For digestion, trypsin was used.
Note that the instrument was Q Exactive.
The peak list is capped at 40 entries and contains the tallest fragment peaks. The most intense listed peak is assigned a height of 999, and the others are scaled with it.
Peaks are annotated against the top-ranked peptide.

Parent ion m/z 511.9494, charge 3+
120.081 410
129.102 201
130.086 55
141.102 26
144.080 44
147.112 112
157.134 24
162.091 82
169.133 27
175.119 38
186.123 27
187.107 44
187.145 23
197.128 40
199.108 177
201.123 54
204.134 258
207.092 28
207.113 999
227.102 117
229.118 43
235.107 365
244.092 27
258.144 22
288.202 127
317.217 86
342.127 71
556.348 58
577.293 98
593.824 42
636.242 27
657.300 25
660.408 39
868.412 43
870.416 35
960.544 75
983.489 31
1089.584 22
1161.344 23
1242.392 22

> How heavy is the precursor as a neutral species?
1532.826 Da, the result of (m/z minus 1.00728) times 3.

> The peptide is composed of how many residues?
Residues: 14.

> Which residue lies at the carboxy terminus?
Lysine, i.e. K.

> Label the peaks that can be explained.
mz,ion
207.11,a2
120.08,imm F
235.11,b2
204.13,y2
129.10,y1-18
199.11,internal PE-28
227.10,internal PE
147.11,y1
317.22,y3
960.54,y9
342.13,internal PEN(deam)
130.09,y1-17
187.11,y2-17
593.82,y11^2
197.13,internal PV
660.41,y6
186.12,y2-18
169.13,internal PV-28
1089.58,y10

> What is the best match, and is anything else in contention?
SFIPEN(deam)GKFPVIGK (0.95)

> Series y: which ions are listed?
y1, y2, y3, y6, y9, y10 and y11.

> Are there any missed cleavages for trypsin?
The peptide has 1, after K8.

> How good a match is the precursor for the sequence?
The theoretical value, m/z 511.9486, yields a relative error of +1.6 ppm.